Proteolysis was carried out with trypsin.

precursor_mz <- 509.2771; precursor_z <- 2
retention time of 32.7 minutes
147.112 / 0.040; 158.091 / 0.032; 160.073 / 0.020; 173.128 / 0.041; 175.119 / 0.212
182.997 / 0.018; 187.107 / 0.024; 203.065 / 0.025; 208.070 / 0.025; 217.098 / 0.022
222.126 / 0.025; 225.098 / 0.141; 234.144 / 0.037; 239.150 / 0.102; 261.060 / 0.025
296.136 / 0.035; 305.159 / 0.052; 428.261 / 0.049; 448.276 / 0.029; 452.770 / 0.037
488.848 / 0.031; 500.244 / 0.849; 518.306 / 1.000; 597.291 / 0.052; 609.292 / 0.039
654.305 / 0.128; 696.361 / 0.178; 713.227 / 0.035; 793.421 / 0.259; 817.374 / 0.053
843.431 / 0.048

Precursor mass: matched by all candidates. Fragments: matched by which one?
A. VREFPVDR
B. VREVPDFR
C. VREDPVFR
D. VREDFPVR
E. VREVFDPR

Selected: C, VREDPVFR.

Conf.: probable
Fragment assignments:
158.091	y(1)-NH3
175.119	y(1)
239.150	b(2)-NH3
305.159	y(2)-NH3
500.244	b(4)
518.306	y(4)
597.291	b(5)
696.361	b(6)
843.431	b(7)